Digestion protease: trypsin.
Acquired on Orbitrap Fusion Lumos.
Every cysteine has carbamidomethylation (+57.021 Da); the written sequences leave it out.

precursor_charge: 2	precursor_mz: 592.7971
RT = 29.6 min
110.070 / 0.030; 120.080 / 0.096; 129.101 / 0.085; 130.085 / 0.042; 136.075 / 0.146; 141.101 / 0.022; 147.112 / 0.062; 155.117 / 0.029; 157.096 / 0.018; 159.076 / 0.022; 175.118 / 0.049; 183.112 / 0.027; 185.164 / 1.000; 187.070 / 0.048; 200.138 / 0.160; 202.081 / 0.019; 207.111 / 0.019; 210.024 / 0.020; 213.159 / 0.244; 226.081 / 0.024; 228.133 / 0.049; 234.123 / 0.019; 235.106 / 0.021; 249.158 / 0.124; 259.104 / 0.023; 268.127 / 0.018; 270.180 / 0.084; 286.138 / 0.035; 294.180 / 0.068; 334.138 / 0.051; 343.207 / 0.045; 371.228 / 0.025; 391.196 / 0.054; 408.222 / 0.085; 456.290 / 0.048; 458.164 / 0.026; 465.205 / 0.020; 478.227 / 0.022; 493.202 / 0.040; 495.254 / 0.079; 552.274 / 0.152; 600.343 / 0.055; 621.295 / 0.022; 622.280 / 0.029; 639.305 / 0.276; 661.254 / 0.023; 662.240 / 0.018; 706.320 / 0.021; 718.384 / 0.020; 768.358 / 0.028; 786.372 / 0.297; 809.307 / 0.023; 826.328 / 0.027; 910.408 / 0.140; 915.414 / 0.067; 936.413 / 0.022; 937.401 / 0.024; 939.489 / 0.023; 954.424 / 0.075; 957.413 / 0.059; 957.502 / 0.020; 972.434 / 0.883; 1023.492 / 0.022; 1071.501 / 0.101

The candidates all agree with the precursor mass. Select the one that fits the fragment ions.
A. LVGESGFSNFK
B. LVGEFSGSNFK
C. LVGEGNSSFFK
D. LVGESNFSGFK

Option B, LVGEFSGSNFK.

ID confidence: 0.99
Peak labels: 147.112 -> y1; 294.180 -> y2; 408.222 -> y3; 495.254 -> y4; 552.274 -> y5; 639.305 -> y6; 786.372 -> y7; 915.414 -> y8; 972.434 -> y9; 1071.501 -> y10; 213.159 -> b2; 270.180 -> b3; 129.101 -> y1-H2O; 130.085 -> y1-NH3; 391.196 -> y3-NH3; 478.227 -> y4-NH3; 268.127 -> y5-NH3^2+; 621.295 -> y6-H2O; 622.280 -> y6-NH3; 768.358 -> y7-H2O; 954.424 -> y9-H2O; 185.164 -> a2; 157.096 -> internal VG; 159.076 -> internal GE-CO; 187.070 -> internal GE; 202.081 -> internal SN; 207.111 -> internal FS-CO; 235.106 -> internal FS; 259.104 -> internal GSN; 286.138 -> internal VGE; 334.138 -> internal GEF; 120.080 -> imm(F)